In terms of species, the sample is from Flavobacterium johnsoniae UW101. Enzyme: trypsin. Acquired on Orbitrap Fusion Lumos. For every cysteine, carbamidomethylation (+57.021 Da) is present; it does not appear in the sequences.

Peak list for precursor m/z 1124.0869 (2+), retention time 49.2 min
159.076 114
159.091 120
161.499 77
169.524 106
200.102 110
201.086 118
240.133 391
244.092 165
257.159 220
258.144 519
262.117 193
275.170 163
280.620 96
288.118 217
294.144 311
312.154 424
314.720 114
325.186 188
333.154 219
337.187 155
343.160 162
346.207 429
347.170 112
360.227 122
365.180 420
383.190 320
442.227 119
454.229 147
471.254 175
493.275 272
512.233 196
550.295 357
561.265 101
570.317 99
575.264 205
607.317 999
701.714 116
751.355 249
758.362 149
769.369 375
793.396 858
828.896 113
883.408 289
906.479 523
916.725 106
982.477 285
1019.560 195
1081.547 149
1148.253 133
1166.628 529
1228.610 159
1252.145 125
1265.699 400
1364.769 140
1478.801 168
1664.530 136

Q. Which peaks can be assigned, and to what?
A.
m/z 159.076: SA internal
m/z 159.091: imm. W
m/z 200.102: AQ internal
m/z 201.086: AE internal
m/z 244.092: EN internal
m/z 257.159: y2-H2O
m/z 258.144: y2-NH3
m/z 262.117: GGF internal
m/z 275.170: y2
m/z 288.118: SAE internal
m/z 294.144: b3-H2O
m/z 312.154: b3
m/z 333.154: GGFA internal
m/z 343.160: ENV internal
m/z 346.207: y3
m/z 347.170: FAQ internal
m/z 360.227: VFL internal
m/z 365.180: b4-H2O
m/z 383.190: b4
m/z 442.227: ENVV internal
m/z 471.254: KENV internal
m/z 493.275: y4
m/z 512.233: b5
m/z 550.295: y5
m/z 607.317: y6
m/z 751.355: b7-H2O
m/z 769.369: b7
m/z 793.396: y7
m/z 883.408: b8
m/z 906.479: y8
m/z 982.477: b9
m/z 1019.560: y9
m/z 1081.547: b10
m/z 1166.628: y10
m/z 1228.610: b11
m/z 1265.699: y11
m/z 1364.769: y12
m/z 1478.801: y13

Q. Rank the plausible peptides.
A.
  (-17.03)-QISAEKENVVFLLWGGFAQK (confidence 0.99)

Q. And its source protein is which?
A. Uracil-DNA glycosylase (ung, A5FFT1), residues 151 to 170.

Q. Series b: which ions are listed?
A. b3, b4, b5, b7, b8, b9, b10 and b11.

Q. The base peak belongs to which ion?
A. The peak at m/z 607.317 is assigned to y6, which represents the last 6 residues (GGFAQK), charge 1+.